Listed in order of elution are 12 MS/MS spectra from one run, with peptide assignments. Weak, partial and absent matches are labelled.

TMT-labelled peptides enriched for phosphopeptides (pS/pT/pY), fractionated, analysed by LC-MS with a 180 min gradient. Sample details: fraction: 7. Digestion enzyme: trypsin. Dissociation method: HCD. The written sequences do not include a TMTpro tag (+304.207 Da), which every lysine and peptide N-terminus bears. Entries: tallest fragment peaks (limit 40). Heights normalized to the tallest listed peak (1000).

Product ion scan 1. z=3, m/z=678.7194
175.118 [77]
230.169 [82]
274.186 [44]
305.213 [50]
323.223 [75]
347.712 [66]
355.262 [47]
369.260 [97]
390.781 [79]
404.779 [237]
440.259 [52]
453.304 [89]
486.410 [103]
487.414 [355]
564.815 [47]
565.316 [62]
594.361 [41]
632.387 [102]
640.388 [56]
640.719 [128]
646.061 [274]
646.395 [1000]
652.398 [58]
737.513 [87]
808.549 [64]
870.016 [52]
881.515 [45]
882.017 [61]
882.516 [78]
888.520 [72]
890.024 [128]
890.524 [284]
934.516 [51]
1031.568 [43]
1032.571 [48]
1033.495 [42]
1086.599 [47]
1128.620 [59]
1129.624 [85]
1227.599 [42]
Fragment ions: 175.118 y1, 274.186 y2, 305.213 intact tag, 369.260 b1++, 404.779 b2++, 440.259 y4-H3PO4, 453.304 b3++, 564.815 y11-H3PO4++, 565.316 y11-H3PO4++ isotope, 646.061 prec-H3PO4+++, 737.513 b1, 808.549 b2, 934.516 y9-H3PO4, 1031.568 y10-H3PO4, 1032.571 y10-H3PO4 isotope, 1128.620 y11-H3PO4
What it could be: {"KAPPPGPSRPS[Phospho]VR": "80%", "KAPPPGPS[Phospho]RPSVR": "15%"}

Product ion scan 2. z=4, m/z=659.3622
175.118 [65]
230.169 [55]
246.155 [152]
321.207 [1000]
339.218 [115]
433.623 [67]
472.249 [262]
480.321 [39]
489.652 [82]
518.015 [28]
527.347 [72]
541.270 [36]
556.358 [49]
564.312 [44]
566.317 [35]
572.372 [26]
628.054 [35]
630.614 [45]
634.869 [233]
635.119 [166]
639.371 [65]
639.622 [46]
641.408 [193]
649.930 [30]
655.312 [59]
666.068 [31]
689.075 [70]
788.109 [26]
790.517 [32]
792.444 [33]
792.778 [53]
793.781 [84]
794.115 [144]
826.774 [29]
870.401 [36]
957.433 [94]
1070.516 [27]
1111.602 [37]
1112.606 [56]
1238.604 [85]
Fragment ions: 175.118 y1, 246.155 y2, 433.623 b3+++, 472.249 y4, 489.652 b5+++, 527.347 b6+++, 541.270 y5-H3PO4, 556.358 b7+++, 628.054 b9+++, 634.869 prec-H3PO4++++, 635.119 prec-H3PO4++++ isotope, 649.930 b3++, 655.312 y6-H3PO4, 666.068 b10+++, 790.517 b6++, 870.401 y8-H3PO4, 957.433 y9-H3PO4, 1070.516 y10-H3PO4, 1238.604 y12-H3PO4
What it could be: {"KKEPAISSQNS[Phospho]PEAR": "98%"}

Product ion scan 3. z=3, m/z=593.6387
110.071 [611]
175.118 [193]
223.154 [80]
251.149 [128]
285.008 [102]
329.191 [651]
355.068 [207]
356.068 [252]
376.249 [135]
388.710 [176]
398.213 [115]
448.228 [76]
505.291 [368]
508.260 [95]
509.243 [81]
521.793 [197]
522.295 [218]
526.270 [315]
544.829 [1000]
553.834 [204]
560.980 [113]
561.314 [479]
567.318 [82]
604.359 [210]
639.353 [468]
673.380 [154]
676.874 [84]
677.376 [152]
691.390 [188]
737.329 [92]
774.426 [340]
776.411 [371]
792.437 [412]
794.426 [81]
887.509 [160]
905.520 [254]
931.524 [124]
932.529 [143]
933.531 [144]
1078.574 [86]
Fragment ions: 110.071 imm. H, 175.118 y1, 223.154 int(IH-CO), 251.149 int(IH), 329.191 y3, 376.249 b1, 388.710 y7-H3PO4++, 398.213 y4-H3PO4, 505.291 b2, 521.793 b7++, 522.295 b7++ isotope, 526.270 y5-H3PO4, 560.980 prec-H3PO4+++, 604.359 b3, 639.353 y6-H3PO4, 673.380 b4-H2O, 676.874 b10-H3PO4++, 691.390 b4, 737.329 y6, 774.426 b5-H2O, 776.411 y7-H3PO4, 792.437 b5, 887.509 b6-H2O, 905.520 b6
What it could be: {"AEVSTIHLQS[Phospho]PGR": "99%"}

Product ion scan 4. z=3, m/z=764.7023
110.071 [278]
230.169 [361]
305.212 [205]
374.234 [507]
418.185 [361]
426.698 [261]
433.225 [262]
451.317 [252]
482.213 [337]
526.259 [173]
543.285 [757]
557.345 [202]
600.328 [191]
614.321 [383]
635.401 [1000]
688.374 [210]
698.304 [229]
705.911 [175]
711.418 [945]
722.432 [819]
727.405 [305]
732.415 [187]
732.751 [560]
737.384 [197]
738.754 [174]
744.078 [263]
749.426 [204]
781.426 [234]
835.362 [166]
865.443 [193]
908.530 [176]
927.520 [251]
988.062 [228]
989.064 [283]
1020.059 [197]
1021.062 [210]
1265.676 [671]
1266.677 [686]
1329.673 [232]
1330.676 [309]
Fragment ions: 110.071 imm. H, 305.212 intact tag, 418.185 b4++, 433.225 b5-H3PO4++, 482.213 b5++, 526.259 y5-NH3, 543.285 y5, 600.328 b3-H3PO4, 614.321 y6, 698.304 b3, 727.405 y7, 737.384 b4-H3PO4, 835.362 b4, 865.443 b5-H3PO4, 927.520 y9, 1265.676 y13-CH4SO, 1266.677 y13-CH4SO isotope, 1329.673 y13, 1330.676 y13 isotope
What it could be: {"S[Phospho]PEHQPSAM[Oxidation]SLLAPPSSR": "90%"}

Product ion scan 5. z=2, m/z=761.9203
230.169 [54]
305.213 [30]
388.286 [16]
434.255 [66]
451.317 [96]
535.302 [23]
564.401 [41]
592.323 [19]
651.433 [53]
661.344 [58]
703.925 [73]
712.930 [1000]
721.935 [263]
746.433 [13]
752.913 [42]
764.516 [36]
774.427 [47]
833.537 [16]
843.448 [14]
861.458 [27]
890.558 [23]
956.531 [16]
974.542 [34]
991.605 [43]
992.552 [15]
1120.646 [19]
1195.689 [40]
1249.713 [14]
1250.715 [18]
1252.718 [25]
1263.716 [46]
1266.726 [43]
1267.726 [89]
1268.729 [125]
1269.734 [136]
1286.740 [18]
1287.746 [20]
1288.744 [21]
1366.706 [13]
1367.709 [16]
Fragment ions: 305.213 intact tag, 434.255 b1, 451.317 y1, 535.302 b2, 564.401 y2, 592.323 b3, 651.433 y3, 661.344 b4-H3PO4, 712.930 prec-H3PO4++, 752.913 prec-H2O++, 764.516 y4, 774.427 b5-H3PO4, 833.537 y5-H3PO4, 861.458 b6-H3PO4, 890.558 y6-H3PO4, 974.542 b7-H3PO4, 991.605 y7-H3PO4
What it could be: {"ETGS[Phospho]LSLK": "99%"}

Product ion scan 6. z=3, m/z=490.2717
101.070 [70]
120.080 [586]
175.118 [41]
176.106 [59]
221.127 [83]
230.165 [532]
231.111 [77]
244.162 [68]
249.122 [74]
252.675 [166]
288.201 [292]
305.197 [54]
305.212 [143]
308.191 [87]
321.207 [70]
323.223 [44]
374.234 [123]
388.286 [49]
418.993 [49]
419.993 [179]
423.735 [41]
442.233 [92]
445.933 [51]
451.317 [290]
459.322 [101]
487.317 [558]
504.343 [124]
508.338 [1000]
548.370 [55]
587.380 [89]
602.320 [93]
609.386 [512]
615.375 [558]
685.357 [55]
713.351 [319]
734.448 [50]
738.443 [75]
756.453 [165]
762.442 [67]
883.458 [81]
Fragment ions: 101.070 imm. Q, 120.080 imm. F, 221.127 int(FT-CO), 231.111 int(FT-H2O), 249.122 int(FT), 305.197 y3++, 305.212 intact tag, 451.317 y1, 487.317 b2-H3PO4, 508.338 y2, 609.386 y3, 615.375 b3-H3PO4, 685.357 a3, 713.351 b3, 738.443 y4-H2O, 756.453 y4, 762.442 b4-H3PO4
What it could be: {"S[Phospho]LQFTGK": "99%"}

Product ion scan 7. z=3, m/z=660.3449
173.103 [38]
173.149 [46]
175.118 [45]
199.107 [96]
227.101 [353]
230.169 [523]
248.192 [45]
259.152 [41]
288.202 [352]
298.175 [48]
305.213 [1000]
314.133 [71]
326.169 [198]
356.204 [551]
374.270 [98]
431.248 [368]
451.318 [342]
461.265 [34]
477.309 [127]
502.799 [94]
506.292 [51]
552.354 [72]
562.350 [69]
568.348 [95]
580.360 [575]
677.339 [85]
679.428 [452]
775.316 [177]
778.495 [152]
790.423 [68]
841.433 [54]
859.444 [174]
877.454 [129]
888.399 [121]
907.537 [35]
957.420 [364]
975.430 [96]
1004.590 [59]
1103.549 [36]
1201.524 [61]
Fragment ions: 298.175 int(LSP), 305.213 intact tag, 314.133 int(SPE), 326.169 int(PEV), 451.318 y1, 461.265 b2-H3PO4, 502.799 y6++, 562.350 y2-H2O, 580.360 y2, 677.339 b4-H3PO4, 679.428 y3, 775.316 b4, 778.495 y4, 790.423 b5-H3PO4, 877.454 b6-H3PO4, 888.399 b5, 907.537 y5, 957.420 b6-H2O, 975.430 b6, 1004.590 y6, 1103.549 b8-H3PO4, 1201.524 b8
What it could be: {"SS[Phospho]SELSPEVVEK": "50%", "SSS[Phospho]ELSPEVVEK": "30%", "S[Phospho]SSELSPEVVEK": "20%"}

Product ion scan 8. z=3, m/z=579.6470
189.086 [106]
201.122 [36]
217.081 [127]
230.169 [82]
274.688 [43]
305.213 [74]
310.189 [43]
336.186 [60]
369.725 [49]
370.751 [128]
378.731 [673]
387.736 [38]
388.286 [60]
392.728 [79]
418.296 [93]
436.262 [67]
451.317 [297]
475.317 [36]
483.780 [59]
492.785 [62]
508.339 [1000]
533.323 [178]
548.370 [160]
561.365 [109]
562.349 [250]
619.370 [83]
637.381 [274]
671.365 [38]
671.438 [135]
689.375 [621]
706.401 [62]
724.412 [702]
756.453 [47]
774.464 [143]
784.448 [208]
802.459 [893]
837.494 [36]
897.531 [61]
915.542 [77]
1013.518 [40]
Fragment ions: 189.086 int(SE-CO), 201.122 int(IS), 217.081 int(SE), 305.213 intact tag, 310.189 y3-H2O++, 418.296 b1, 451.317 y1, 508.339 y2, 533.323 b2, 619.370 y3-H2O, 637.381 y3, 689.375 b4-H3PO4, 706.401 y4-H2O, 724.412 y4, 802.459 b5-H3PO4, 837.494 y5, 915.542 b6-H3PO4, 1013.518 b6
What it could be: {"LDSS[Phospho]IISEGK": "75%", "LDS[Phospho]SIISEGK": "20%"}

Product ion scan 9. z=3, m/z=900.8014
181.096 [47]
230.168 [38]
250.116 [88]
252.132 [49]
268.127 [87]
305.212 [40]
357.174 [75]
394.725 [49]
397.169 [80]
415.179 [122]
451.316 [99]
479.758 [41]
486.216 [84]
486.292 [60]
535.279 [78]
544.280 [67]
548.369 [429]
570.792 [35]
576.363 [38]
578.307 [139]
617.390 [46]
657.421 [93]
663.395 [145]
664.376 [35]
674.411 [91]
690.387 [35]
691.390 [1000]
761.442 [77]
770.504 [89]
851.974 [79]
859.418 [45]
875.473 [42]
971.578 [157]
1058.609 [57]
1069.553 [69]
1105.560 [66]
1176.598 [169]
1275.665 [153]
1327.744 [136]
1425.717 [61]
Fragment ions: 305.212 intact tag, 357.174 int(PTAS), 415.179 int(PSTE), 451.316 y1, 486.216 int(PSTEA), 486.292 y7-H3PO4++, 535.279 y7++, 548.369 y2, 578.307 b3, 617.390 y3-H3PO4, 663.395 a4, 664.376 y11-H3PO4++, 674.411 y4-H3PO4, 691.390 b4, 761.442 y5-H3PO4, 859.418 y5, 875.473 b6, 971.578 y7-H3PO4, 1058.609 y8-H3PO4, 1069.553 y7, 1105.560 b8, 1176.598 b9, 1275.665 b10, 1327.744 y11-H3PO4, 1425.717 y11
What it could be: {"SEGIPSTEAVPTASPLSGS[Phospho]PK": "98%"}

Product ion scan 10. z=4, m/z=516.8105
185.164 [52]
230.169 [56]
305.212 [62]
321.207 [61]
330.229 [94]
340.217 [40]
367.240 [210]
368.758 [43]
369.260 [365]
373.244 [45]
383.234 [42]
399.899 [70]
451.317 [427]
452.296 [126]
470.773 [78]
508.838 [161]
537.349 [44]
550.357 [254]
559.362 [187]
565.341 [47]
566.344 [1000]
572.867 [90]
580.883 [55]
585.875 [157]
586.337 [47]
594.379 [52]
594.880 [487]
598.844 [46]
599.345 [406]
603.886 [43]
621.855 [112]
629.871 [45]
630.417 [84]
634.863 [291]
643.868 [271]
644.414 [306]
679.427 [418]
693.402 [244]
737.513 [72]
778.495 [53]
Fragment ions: 305.212 intact tag, 340.217 y3++, 369.260 b1++, 451.317 y1, 452.296 b3-H3PO4++, 508.838 b4-H3PO4++, 559.362 b5-H3PO4++, 566.344 y2, 594.880 b6-H3PO4++, 599.345 b5-H2O++, 634.863 b6-H2O++, 643.868 b6++, 644.414 b7-H3PO4++, 679.427 y3, 693.402 b7++, 737.513 b1, 778.495 y4
What it could be: {"KPS[Phospho]LTAVIDK": "98%"}

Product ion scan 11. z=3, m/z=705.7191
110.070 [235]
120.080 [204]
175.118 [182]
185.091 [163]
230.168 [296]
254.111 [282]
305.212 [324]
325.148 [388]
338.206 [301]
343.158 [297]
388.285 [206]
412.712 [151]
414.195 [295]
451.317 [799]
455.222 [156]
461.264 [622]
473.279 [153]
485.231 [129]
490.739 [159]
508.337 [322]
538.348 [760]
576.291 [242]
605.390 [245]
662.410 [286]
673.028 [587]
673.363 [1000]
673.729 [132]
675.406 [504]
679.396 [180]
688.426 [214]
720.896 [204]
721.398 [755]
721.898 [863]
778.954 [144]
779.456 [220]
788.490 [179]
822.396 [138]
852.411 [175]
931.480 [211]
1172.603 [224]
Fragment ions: 110.070 imm. H, 120.080 imm. F, 305.212 intact tag, 338.206 y3++, 451.317 y1, 461.264 b2-H3PO4, 538.348 y2, 675.406 y3, 778.954 y11++, 779.456 y11++ isotope, 788.490 y4, 852.411 b5
What it could be: {"SS[Phospho]PPVQFSLLHSK": "90%", "S[Phospho]SPPVQFSLLHSK": "5%"}

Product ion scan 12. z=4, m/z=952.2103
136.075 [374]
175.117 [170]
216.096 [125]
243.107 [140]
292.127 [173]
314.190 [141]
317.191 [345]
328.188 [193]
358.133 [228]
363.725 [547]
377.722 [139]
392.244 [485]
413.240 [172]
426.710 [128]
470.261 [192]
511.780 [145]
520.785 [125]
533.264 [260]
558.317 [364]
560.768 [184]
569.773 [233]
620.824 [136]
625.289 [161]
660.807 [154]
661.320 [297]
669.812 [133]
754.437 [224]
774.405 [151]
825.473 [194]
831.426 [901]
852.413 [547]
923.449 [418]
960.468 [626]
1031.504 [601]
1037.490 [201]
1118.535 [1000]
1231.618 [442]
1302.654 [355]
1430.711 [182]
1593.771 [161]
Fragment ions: 136.075 imm. Y, 175.117 y1, 216.096 int(NT), 243.107 int(NQ), 292.127 int(YQ), 317.191 y3, 358.133 int(NQD), 392.244 b1, 533.264 y5, 558.317 b3-H3PO4, 661.320 y6, 754.437 b5-H3PO4, 774.405 y7, 825.473 b6-H3PO4, 831.426 y8, 852.413 b5, 923.449 b6, 960.468 y9, 1031.504 y10, 1037.490 b7, 1118.535 y11, 1231.618 y12, 1302.654 y13, 1430.711 y14, 1593.771 y15
What it could be: {"SPS[Phospho]PVANTEAAVNQDIAYYQALSAEGLQTDAAR": "98%"}